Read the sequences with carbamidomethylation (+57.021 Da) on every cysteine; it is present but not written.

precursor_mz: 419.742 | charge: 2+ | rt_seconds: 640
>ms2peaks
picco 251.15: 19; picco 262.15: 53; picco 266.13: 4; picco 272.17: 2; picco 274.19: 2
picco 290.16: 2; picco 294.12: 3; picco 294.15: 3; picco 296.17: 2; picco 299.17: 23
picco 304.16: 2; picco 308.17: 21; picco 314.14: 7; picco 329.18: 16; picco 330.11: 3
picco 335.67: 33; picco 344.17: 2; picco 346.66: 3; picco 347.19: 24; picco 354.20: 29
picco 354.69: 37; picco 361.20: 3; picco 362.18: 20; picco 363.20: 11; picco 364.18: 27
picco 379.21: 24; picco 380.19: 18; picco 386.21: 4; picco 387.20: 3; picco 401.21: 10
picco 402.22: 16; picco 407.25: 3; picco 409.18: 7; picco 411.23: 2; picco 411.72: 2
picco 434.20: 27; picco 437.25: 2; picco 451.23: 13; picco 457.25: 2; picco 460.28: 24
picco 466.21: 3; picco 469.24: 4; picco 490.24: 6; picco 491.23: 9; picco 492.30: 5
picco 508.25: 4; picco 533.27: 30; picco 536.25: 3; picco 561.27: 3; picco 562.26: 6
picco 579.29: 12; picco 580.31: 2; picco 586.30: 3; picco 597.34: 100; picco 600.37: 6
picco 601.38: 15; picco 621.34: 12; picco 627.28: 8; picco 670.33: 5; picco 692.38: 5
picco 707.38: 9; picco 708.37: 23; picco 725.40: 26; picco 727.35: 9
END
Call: IQHIEAK
Match probability: 0.98
Other possibilities: -
Modified residues: none | Theoretical neutral mass: 837.4709 Da | Intensity explained: 55% | Bonds covered: 6 of 6 | Species: Myxococcus xanthus | Precursor neutral mass: 837.469 Da | Order not fixed by the main ion series: none
Annotation:
ion	m/z
int HI	251.15
int QH	266.13
y(5)++	299.17
y(3)-H2O	329.18
y(3)	347.19
y(6)-H2O++	354.20
y(6)-NH3++	354.69
b(3)-H2O	361.20
b(3)-NH3	362.18
y(6)++	363.20
b(3)	379.21
int HIE	380.19
prec-NH3++	411.23
int HIEA	451.23
y(4)	460.28
int QHIE	508.25
y(5)-NH3	580.31
y(5)	597.34
b(5)	621.34
b(6)	692.38
y(6)-H2O	707.38
y(6)-NH3	708.37
y(6)	725.40

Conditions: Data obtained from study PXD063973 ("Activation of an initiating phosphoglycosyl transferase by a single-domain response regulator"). Origin (species): Myxococcus xanthus DK 1622. Conditions of this sample: strain: DK1622 background; material: cells. Protein cleavage by trypsin. Acquisition: HCD on Orbitrap Exploris 480.